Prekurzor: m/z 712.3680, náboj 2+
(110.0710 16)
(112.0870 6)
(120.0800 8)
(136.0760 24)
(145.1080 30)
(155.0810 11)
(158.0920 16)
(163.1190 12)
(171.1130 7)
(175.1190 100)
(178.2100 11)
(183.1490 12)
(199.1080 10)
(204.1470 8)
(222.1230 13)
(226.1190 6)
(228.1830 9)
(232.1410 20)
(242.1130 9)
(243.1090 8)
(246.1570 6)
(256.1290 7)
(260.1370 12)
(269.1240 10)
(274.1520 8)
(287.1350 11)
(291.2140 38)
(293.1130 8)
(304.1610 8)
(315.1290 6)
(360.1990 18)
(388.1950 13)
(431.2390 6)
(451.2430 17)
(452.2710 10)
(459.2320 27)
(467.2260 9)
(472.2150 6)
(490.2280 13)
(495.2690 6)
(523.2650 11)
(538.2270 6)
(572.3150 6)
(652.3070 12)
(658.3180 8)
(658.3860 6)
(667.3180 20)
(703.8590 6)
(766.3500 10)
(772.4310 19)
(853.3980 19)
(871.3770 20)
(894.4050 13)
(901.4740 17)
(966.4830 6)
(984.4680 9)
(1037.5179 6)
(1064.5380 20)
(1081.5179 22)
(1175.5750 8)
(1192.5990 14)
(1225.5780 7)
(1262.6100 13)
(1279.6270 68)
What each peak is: 175.1190 (y1 +R) | 304.1610 (y2 +E) | 658.3860 (y5 +QLL) | 772.4310 (y6 +N) | 901.4740 (y7 +E) | 451.2430 (y7²⁺) | 1064.5380 (y8 +Y) | 1192.5990 (y9 +Q) | 232.1410 (b1 +[iTRAQ4plex]-S) | 360.1990 (b2 +Q) | 523.2650 (b3 +Y) | 652.3070 (b4 +E) | 766.3500 (b5 +N) | 894.4050 (b6 +Q) | 158.0920 (y1-NH3) | 287.1350 (y2-NH3) | 1175.5750 (y9-NH3) | 204.1470 (a1) | 495.2690 (a3) | 703.8590 (p-NH3²⁺) | 112.0870 (imm(R-NH3)) | 136.0760 (imm(Y)) | 145.1080 (tag ion)
Peptide call: [iTRAQ4plex]-SQYENQLLER
Confidence: secure
Precursor mass error: -0.7 ppm
Backbone bonds with an ion: 8 of 9
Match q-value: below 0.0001
From protein: Interferon-induced very large GTPase 1 (Gvin1, Q80SU7)
Taxon: Mus musculus
Residues whose order the peaks leave open: none

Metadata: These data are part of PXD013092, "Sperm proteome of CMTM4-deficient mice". Material from Mus musculus was analysed. Recorded for this sample: material: sperm; itraq mix: Cmtm4 knockout and wild type. enzyme=trypsin. The instrument was Q Exactive.